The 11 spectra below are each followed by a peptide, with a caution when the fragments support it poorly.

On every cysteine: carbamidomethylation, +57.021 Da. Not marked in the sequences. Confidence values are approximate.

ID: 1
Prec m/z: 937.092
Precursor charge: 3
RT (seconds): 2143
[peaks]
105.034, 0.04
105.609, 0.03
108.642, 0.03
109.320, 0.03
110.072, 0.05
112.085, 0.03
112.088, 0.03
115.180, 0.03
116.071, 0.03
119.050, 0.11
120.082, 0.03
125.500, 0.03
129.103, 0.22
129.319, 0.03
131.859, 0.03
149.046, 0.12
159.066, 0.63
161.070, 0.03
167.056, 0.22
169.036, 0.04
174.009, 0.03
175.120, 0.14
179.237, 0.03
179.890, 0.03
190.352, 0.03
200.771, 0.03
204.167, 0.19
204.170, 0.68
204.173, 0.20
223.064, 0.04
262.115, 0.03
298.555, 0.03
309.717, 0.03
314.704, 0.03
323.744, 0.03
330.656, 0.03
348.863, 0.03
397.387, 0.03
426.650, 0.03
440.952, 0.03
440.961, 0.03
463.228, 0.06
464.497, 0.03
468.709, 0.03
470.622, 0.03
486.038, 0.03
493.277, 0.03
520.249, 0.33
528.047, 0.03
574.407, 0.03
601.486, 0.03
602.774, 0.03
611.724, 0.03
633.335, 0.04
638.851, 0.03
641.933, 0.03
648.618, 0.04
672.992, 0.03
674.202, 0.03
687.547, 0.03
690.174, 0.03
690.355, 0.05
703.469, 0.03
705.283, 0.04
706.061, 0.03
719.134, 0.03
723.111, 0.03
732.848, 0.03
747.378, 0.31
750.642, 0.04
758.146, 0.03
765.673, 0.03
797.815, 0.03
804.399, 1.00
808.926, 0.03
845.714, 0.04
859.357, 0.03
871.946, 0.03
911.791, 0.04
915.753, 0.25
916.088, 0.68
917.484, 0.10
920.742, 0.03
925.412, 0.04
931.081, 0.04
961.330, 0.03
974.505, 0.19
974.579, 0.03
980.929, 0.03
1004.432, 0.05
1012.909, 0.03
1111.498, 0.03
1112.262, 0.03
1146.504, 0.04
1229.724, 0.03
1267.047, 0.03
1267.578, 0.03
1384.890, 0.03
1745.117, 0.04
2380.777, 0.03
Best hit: (carb)-TCSRQFTSSSSMKGSCGIGGGIGGGSSR
ID confidence: fairly high, 90%
Ion assignments: 175.120 -> y_1 | 463.228 -> y_5 | 520.249 -> y_6 | 633.335 -> y_7 | 690.355 -> y_8 | 747.378 -> y_9 | 804.399 -> y_10 | 917.484 -> y_11 | 974.505 -> y_12 | 602.774 -> y_14-NH3(2+) | 931.081 -> prec-H2O(3+) | 112.088 -> immonium R-NH3 | 120.082 -> immonium F

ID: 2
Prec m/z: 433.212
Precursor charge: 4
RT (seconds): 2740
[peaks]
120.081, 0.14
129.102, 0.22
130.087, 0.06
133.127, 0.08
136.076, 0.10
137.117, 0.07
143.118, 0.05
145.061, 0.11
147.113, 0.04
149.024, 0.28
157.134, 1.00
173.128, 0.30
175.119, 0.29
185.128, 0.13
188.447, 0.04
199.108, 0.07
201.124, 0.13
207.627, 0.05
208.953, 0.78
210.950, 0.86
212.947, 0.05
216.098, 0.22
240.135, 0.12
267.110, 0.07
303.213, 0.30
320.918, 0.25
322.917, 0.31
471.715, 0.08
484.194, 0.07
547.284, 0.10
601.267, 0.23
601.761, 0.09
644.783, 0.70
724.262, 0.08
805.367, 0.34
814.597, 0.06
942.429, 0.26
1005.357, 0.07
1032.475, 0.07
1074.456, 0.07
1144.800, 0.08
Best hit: AIGSISGAMHEEDEKR
ID confidence: high, 99%
Ion assignments: 175.119 -> y_1 | 303.213 -> y_2 | 547.284 -> y_4 | 805.367 -> y_6 | 942.429 -> y_7 | 471.715 -> y_7(2+) | 601.267 -> y_10(2+) | 644.783 -> y_11(2+) | 185.128 -> b_2 | 207.627 -> y_3-H2O(2+) | 157.134 -> a_2 | 145.061 -> internal GS | 173.128 -> internal SI-CO | 201.124 -> internal SI | 216.098 -> internal SGA | 267.110 -> internal HE

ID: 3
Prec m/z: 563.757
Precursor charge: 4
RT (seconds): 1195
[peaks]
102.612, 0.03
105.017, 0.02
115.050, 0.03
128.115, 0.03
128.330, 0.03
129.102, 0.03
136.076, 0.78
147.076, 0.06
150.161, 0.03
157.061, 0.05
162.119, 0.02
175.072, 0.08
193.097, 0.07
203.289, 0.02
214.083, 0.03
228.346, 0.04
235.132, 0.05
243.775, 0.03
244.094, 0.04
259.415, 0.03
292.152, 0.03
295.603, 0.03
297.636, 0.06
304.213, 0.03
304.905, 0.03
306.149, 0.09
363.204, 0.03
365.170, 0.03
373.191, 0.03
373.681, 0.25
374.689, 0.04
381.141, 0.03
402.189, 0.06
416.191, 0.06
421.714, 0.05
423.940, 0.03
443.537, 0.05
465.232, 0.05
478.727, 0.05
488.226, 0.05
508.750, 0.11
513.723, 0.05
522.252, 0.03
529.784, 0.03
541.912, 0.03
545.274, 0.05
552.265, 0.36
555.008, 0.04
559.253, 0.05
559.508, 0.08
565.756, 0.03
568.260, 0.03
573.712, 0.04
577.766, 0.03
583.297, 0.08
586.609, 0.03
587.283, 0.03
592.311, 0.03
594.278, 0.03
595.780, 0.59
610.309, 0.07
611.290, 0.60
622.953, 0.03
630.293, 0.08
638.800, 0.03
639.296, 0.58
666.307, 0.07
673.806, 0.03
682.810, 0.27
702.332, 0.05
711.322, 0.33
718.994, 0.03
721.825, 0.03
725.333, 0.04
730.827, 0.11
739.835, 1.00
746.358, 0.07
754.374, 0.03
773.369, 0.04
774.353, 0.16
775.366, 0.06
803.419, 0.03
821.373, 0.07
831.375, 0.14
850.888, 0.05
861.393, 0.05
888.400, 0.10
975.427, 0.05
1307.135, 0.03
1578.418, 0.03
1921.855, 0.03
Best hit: PRN(deam)QGGYGGSSSSSSYGSGRRF
ID confidence: low, 60%
Close rivals: PRNQ(deam)GGYGGSSSSSSYGSGRRF - very low, 35%
The fragments leave the site open.
Ion assignments under the best match: 421.714 -> y_7(2+) | 465.232 -> y_8(2+) | 508.750 -> y_9(2+) | 552.265 -> y_10(2+) | 595.780 -> y_11(2+) | 639.296 -> y_12(2+) | 682.810 -> y_13(2+) | 711.322 -> y_14(2+) | 739.835 -> y_15(2+) | 821.373 -> y_16(2+) | 718.994 -> y_21(3+) | 611.290 -> b_6 | 306.149 -> b_6(2+) | 774.353 -> b_7 | 831.375 -> b_8 | 416.191 -> b_8(2+) | 888.400 -> b_9 | 975.427 -> b_10 | 630.293 -> y_12-H2O(2+) | 673.806 -> y_13-H2O(2+) | 730.827 -> y_15-H2O(2+) | 297.636 -> b_6-NH3(2+) | 583.297 -> a_6 | 746.358 -> a_7 | 559.253 -> prec-H2O(4+) | 115.050 -> internal GG | 147.076 -> internal SS-CO | 157.061 -> internal SS-H2O | 175.072 -> internal SS | 244.094 -> internal N(deam)Q | 136.076 -> immonium Y | 559.508 -> prec-H2O(4+) iso1

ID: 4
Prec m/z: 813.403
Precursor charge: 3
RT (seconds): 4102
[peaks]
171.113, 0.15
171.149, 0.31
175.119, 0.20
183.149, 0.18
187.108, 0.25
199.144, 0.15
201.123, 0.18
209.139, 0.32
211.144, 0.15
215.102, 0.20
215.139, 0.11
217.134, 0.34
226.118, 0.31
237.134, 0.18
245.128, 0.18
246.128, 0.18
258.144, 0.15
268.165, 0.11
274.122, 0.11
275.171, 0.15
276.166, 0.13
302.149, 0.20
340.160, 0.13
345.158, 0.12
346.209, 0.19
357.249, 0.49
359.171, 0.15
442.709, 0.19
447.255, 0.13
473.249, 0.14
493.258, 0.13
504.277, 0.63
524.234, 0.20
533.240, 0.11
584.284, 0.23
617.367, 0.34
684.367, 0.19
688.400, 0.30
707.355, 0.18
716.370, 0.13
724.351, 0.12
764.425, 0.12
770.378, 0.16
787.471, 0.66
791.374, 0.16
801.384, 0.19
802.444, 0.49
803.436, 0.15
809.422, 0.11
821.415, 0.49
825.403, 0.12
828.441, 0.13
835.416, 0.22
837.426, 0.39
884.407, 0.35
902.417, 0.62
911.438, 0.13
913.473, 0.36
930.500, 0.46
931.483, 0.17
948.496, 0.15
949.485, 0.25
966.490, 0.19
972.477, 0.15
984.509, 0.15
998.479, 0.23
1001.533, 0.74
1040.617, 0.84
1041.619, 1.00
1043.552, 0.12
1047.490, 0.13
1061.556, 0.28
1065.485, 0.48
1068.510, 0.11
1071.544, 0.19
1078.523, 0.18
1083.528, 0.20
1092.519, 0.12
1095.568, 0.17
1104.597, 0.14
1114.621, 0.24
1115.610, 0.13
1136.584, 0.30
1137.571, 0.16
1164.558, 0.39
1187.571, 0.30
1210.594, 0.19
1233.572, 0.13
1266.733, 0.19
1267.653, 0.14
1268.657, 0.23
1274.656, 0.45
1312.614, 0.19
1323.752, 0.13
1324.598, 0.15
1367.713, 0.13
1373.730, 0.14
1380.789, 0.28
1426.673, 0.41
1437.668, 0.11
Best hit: SSAKPSDAGTYVCLAQNALGTAQK
ID confidence: high, 99%
Ion assignments: 275.171 -> y_2 | 346.209 -> y_3 | 447.255 -> y_4 | 504.277 -> y_5 | 617.367 -> y_6 | 688.400 -> y_7 | 802.444 -> y_8 | 930.500 -> y_9 | 1001.533 -> y_10 | 1114.621 -> y_11 | 1274.656 -> y_12 | 1373.730 -> y_13 | 801.384 -> b_9 | 902.417 -> b_10 | 1065.485 -> b_11 | 533.240 -> b_11(2+) | 1164.558 -> b_12 | 1324.598 -> b_13 | 1437.668 -> b_14 | 911.438 -> b_18(2+) | 258.144 -> y_2-NH3 | 913.473 -> y_9-NH3 | 984.509 -> y_10-NH3 | 884.407 -> b_10-H2O | 442.709 -> b_10-H2O(2+) | 1047.490 -> b_11-H2O | 524.234 -> b_11-H2O(2+) | 345.158 -> internal CLA

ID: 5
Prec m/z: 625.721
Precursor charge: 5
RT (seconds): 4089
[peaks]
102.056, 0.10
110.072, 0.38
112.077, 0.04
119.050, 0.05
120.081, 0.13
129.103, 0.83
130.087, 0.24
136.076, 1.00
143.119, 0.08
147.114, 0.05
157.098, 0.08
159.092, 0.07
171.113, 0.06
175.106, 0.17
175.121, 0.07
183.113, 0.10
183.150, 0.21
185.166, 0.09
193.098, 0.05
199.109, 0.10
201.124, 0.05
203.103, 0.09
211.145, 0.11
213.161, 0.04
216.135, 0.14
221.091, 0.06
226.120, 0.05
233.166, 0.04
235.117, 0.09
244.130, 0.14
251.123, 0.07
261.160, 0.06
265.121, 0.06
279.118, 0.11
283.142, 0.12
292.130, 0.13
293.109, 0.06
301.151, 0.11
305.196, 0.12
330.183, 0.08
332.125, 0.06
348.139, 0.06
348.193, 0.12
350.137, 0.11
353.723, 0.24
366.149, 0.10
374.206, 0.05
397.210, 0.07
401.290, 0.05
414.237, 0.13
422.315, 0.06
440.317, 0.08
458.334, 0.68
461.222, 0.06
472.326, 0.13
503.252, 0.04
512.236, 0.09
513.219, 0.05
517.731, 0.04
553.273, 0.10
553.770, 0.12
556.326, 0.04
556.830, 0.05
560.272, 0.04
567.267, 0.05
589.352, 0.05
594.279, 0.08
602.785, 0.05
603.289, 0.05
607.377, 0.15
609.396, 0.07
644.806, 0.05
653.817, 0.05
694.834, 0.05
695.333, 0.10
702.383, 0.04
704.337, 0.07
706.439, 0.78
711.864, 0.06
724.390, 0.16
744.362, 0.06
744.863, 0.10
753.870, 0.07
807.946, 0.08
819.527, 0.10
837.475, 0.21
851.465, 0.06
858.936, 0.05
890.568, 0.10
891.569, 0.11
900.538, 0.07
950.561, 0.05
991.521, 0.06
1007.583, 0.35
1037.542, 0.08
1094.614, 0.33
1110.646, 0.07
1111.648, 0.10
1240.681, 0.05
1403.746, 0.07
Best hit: (ac)-TGIVMDSGDGVTHTVPIYEGYALPHAILR
ID confidence: fairly high, 90%
Ion assignments: 175.121 -> y_1 | 401.290 -> y_3 | 472.326 -> y_4 | 305.196 -> y_5(2+) | 706.439 -> y_6 | 353.723 -> y_6(2+) | 819.527 -> y_7 | 890.568 -> y_8 | 1110.646 -> y_10 | 292.130 -> internal GYA | 332.125 -> internal YEG-H2O | 348.193 -> internal YAL | 350.137 -> internal YEG | 503.252 -> internal PIYE | 560.272 -> internal PIYEG | 102.056 -> immonium E | 110.072 -> immonium H | 136.076 -> immonium Y | 891.569 -> y_8 iso1

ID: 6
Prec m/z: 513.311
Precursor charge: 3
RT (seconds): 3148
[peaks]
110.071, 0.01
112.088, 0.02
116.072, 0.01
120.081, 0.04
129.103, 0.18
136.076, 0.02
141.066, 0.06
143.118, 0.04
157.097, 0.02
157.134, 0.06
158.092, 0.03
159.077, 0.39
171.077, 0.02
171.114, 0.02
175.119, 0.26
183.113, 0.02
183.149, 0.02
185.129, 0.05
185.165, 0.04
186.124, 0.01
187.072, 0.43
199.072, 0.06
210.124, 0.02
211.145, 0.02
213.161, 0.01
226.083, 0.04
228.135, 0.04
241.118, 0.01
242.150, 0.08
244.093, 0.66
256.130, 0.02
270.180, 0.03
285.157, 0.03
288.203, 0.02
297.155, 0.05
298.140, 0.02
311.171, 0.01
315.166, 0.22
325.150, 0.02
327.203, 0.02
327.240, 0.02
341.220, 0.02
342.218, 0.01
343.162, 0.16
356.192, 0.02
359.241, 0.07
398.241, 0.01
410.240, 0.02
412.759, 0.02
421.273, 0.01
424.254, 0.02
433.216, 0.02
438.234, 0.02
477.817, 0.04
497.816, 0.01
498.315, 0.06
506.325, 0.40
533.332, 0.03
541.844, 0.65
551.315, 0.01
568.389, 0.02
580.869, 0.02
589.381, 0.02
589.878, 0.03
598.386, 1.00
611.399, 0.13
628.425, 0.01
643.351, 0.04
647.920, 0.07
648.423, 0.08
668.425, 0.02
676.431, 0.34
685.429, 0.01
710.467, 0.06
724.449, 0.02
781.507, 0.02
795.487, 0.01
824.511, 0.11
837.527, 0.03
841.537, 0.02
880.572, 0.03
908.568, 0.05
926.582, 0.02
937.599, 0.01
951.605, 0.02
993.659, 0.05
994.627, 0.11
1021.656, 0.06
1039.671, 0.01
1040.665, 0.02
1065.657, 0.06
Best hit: DAGVIAGLNVLRIIN
ID confidence: fairly high, 90%
Ion assignments: 628.425 -> y_5 | 841.537 -> y_7 | 421.273 -> y_7(2+) | 477.817 -> y_8(2+) | 506.325 -> y_9(2+) | 541.844 -> y_10(2+) | 598.386 -> y_11(2+) | 647.920 -> y_12(2+) | 676.431 -> y_13(2+) | 187.072 -> b_2 | 244.093 -> b_3 | 343.162 -> b_4 | 228.135 -> y_2-H2O | 341.220 -> y_3-H2O | 498.315 -> y_4-NH3 | 611.399 -> y_5-NH3 | 710.467 -> y_6-NH3 | 824.511 -> y_7-NH3 | 412.759 -> y_7-NH3(2+) | 937.599 -> y_8-NH3 | 994.627 -> y_9-NH3 | 497.816 -> y_9-NH3(2+) | 1065.657 -> y_10-NH3 | 533.332 -> y_10-NH3(2+) | 589.878 -> y_11-NH3(2+) | 226.083 -> b_3-H2O | 325.150 -> b_4-H2O | 438.234 -> b_5-H2O | 159.077 -> a_2 | 129.103 -> internal GV-CO | 143.118 -> internal GL-CO | 157.097 -> internal GV | 157.134 -> internal IA-CO | 171.114 -> internal GL | 185.129 -> internal IA | 185.165 -> internal VI-CO | 213.161 -> internal VI | 285.157 -> internal GLN | 112.088 -> immonium R-NH3 | 648.423 -> y_12(2+) iso1

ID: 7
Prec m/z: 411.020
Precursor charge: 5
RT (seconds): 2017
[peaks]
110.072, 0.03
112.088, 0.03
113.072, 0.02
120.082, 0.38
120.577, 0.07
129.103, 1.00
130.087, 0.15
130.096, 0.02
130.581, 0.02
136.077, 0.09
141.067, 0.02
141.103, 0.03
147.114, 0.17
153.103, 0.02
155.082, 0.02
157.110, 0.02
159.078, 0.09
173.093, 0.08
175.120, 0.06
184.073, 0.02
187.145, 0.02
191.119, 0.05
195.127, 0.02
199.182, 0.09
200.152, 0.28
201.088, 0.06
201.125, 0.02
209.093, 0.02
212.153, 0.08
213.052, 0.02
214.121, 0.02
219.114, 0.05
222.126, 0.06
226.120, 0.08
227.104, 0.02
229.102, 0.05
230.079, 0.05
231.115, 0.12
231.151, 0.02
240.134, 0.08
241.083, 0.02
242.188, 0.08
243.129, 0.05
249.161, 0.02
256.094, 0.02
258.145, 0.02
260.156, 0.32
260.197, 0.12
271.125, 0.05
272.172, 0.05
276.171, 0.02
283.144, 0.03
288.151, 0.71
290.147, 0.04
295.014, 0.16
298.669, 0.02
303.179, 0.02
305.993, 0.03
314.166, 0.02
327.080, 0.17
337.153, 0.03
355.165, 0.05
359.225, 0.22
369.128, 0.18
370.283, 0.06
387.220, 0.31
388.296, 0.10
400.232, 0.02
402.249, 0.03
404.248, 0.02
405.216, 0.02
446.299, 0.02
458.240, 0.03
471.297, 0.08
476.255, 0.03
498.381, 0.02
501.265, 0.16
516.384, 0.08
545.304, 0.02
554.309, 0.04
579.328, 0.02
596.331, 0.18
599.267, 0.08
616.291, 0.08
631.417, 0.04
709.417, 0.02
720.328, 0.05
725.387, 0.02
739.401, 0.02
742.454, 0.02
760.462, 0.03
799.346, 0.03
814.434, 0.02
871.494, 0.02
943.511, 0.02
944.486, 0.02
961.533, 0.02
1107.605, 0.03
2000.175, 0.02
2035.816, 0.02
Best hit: RMVNDAEKFAEEDKKLK
ID confidence: high, 99%
Ion assignments: 147.114 -> y_1 | 260.197 -> y_2 | 388.296 -> y_3 | 631.417 -> y_5 | 760.462 -> y_6 | 1107.605 -> y_9 | 554.309 -> y_9(2+) | 288.151 -> b_2 | 387.220 -> b_3 | 501.265 -> b_4 | 616.291 -> b_5 | 129.103 -> y_1-H2O | 130.087 -> y_1-NH3 | 242.188 -> y_2-H2O | 370.283 -> y_3-H2O | 498.381 -> y_4-H2O | 742.454 -> y_6-H2O | 871.494 -> y_7-H2O | 943.511 -> y_8-NH3 | 545.304 -> y_9-H2O(2+) | 271.125 -> b_2-NH3 | 599.267 -> b_5-NH3 | 799.346 -> b_7-NH3 | 260.156 -> a_2 | 359.225 -> a_3 | 173.093 -> internal AE-CO | 191.119 -> internal FA-CO | 201.088 -> internal AE | 214.121 -> internal VN | 219.114 -> internal FA | 230.079 -> internal ND | 240.134 -> internal EK-H2O | 258.145 -> internal EK | 276.171 -> internal KF | 405.216 -> internal EKF | 476.255 -> internal AEKF | 112.088 -> immonium R-NH3 | 120.082 -> immonium F

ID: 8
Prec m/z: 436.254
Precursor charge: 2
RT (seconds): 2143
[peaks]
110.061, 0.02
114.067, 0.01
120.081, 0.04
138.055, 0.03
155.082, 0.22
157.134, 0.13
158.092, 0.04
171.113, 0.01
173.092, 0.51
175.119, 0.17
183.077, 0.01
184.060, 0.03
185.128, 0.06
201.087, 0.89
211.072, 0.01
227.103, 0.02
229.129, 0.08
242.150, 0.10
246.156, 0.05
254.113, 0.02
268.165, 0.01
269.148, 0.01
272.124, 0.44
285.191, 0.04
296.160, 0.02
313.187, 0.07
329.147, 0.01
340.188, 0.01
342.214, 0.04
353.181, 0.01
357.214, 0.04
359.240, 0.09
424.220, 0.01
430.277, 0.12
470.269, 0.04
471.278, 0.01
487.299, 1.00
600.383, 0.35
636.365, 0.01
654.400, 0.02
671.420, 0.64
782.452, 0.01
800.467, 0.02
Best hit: AEALGAIAR
ID confidence: high, 99%
Ion assignments: 175.119 -> y_1 | 246.156 -> y_2 | 359.240 -> y_3 | 430.277 -> y_4 | 487.299 -> y_5 | 600.383 -> y_6 | 671.420 -> y_7 | 800.467 -> y_8 | 201.087 -> b_2 | 272.124 -> b_3 | 158.092 -> y_1-NH3 | 229.129 -> y_2-NH3 | 342.214 -> y_3-NH3 | 470.269 -> y_5-NH3 | 654.400 -> y_7-NH3 | 782.452 -> y_8-H2O | 183.077 -> b_2-H2O | 254.113 -> b_3-H2O | 424.220 -> b_5-H2O | 173.092 -> a_2 | 157.134 -> internal AL-CO | 171.113 -> internal LG | 185.128 -> internal AL | 242.150 -> internal ALG | 313.187 -> internal ALGA

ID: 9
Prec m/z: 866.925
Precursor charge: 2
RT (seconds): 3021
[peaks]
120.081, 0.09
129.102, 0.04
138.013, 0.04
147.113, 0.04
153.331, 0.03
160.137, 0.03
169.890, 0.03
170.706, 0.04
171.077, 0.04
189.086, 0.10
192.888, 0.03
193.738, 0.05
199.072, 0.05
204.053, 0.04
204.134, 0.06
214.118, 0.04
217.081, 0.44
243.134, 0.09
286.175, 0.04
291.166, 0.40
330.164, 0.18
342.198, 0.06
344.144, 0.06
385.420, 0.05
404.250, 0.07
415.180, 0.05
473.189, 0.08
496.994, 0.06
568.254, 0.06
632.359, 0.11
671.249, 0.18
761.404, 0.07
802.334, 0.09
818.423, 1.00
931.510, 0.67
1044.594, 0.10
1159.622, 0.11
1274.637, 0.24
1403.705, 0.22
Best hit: SELEDDLLGEDLLSGK
ID confidence: high, 99%
Ion assignments: 147.113 -> y_1 | 204.134 -> y_2 | 291.166 -> y_3 | 404.250 -> y_4 | 632.359 -> y_6 | 761.404 -> y_7 | 818.423 -> y_8 | 931.510 -> y_9 | 1044.594 -> y_10 | 1159.622 -> y_11 | 1274.637 -> y_12 | 1403.705 -> y_13 | 217.081 -> b_2 | 330.164 -> b_3 | 802.334 -> b_7 | 129.102 -> y_1-H2O | 199.072 -> b_2-H2O | 671.249 -> b_6-H2O | 189.086 -> a_2 | 243.134 -> internal EL | 344.144 -> internal DDL | 415.180 -> internal LGED | 473.189 -> internal LEDD

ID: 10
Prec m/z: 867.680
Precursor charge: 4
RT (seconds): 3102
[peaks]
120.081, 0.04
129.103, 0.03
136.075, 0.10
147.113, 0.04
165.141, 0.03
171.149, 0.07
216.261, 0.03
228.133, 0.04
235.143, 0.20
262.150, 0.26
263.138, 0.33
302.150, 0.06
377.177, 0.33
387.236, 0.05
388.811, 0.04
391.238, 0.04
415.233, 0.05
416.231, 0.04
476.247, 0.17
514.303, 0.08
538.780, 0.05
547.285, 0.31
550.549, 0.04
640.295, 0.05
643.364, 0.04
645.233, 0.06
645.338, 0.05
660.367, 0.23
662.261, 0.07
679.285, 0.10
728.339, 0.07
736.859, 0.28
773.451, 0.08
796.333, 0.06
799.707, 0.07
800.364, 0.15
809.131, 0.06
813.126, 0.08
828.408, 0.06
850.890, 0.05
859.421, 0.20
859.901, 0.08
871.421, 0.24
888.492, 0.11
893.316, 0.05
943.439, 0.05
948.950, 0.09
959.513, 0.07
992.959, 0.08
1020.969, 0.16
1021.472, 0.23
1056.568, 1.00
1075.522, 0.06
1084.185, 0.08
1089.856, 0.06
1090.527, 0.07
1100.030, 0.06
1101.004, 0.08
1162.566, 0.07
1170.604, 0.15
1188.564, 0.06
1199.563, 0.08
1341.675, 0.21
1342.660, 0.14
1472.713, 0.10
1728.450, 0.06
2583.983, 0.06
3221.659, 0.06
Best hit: FVATDLDTGRPSTTVRYVM(ox)GNNPADLLAVDSR
ID confidence: fairly high, 90%
Ion assignments: 262.150 -> y_2 | 377.177 -> y_3 | 476.247 -> y_4 | 547.285 -> y_5 | 660.367 -> y_6 | 773.451 -> y_7 | 959.513 -> y_9 | 1056.568 -> y_10 | 1170.604 -> y_11 | 1341.675 -> y_13 | 538.780 -> b_10(2+) | 235.143 -> internal YV-CO | 263.138 -> internal YV | 120.081 -> immonium F | 136.075 -> immonium Y

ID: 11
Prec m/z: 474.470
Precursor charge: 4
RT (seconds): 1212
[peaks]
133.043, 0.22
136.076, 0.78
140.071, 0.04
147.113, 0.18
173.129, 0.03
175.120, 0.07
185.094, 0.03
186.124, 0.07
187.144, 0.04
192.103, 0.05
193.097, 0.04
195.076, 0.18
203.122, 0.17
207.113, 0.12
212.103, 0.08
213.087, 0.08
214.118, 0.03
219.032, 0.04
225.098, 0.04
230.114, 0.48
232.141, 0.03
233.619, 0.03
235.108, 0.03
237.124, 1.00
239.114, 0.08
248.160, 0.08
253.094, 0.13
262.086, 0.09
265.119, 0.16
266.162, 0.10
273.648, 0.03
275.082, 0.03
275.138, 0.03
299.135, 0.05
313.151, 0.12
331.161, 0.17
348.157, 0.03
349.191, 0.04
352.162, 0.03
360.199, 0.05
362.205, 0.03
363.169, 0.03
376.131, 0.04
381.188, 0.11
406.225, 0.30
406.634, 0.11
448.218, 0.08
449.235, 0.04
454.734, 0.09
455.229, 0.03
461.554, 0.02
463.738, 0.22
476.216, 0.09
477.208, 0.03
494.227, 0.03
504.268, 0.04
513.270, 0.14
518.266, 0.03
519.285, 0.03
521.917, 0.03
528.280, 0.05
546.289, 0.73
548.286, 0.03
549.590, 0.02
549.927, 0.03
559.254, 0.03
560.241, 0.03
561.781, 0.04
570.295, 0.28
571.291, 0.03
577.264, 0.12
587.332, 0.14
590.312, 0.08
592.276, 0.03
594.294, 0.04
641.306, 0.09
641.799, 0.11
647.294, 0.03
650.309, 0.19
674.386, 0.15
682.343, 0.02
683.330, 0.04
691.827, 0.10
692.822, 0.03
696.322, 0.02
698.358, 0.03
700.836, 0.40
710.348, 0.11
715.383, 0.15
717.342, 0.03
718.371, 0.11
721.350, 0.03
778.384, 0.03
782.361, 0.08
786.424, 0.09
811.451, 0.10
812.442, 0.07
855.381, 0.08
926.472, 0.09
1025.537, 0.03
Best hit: TQTYTCNVDHKPSNTK isolated at M+1
ID confidence: fairly high, 90%
Ion assignments: 147.113 -> y_1 | 248.160 -> y_2 | 362.205 -> y_3 | 449.235 -> y_4 | 546.289 -> y_5 | 273.648 -> y_5(2+) | 674.386 -> y_6 | 811.451 -> y_7 | 406.225 -> y_7(2+) | 926.472 -> y_8 | 463.738 -> y_8(2+) | 1025.537 -> y_9 | 513.270 -> y_9(2+) | 570.295 -> y_10(2+) | 650.309 -> y_11(2+) | 700.836 -> y_12(2+) | 782.361 -> y_13(2+) | 521.917 -> y_13(3+) | 230.114 -> b_2 | 331.161 -> b_3 | 494.227 -> b_4 | 528.280 -> y_5-H2O | 454.734 -> y_8-H2O(2+) | 455.229 -> y_8-NH3(2+) | 504.268 -> y_9-H2O(2+) | 561.781 -> y_10-NH3(2+) | 641.306 -> y_11-H2O(2+) | 641.799 -> y_11-NH3(2+) | 691.827 -> y_12-H2O(2+) | 212.103 -> b_2-H2O | 213.087 -> b_2-NH3 | 313.151 -> b_3-H2O | 476.216 -> b_4-H2O | 577.264 -> b_5-H2O | 185.094 -> internal PS | 186.124 -> internal NV-CO | 214.118 -> internal NV | 225.098 -> internal DH-CO | 237.124 -> internal TY-CO | 253.094 -> internal DH | 262.086 -> internal TC | 265.119 -> internal TY | 266.162 -> internal HK | 275.082 -> internal CN | 299.135 -> internal PSN | 352.162 -> internal VDH | 376.131 -> internal TCN | 381.188 -> internal DHK | 133.043 -> immonium C(cam) | 136.076 -> immonium Y

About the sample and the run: The sample was taken from Homo sapiens. These are HCD spectra.